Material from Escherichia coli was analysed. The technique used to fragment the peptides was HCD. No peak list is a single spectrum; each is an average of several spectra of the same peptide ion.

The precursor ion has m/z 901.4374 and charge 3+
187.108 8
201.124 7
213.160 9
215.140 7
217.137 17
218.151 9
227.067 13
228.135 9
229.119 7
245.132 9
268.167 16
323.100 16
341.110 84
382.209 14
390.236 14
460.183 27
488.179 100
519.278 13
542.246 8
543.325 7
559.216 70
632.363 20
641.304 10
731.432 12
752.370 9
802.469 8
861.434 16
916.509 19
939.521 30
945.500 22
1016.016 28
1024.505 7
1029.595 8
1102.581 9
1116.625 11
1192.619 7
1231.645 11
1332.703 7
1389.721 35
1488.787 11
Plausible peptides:
- E[Glu->pyro-Glu]N[Deamidated]NFALPAVN[Deamidated]C[Carbamidomethyl]VGTDSINAVLETAAK: 80%
- E[Glu->pyro-Glu]NN[Deamidated]FALPAVN[Deamidated]C[Carbamidomethyl]VGTDSINAVLETAAK: 20%
Species: Escherichia coli
Matched peaks (best match): y(2) 218.151, y(4) 390.236, y(5) 519.278, y(6) 632.363, y(7) 731.432, y(8) 802.469, y(9) 916.509, y(10) 1029.595, y(11) 1116.625, y(12) 1231.645, y(13) 1332.703, y(14) 1389.721, y(15) 1488.787, y(20)++ 1016.016, b(2) 227.067, b(3) 341.110, b(4) 488.179, b(5) 559.216, y(2)-NH3 201.124, y(4)-NH3++ 187.108, b(3)-H2O 323.100, a(4) 460.183, int VL 213.160, int IN 228.135, int PAV 268.167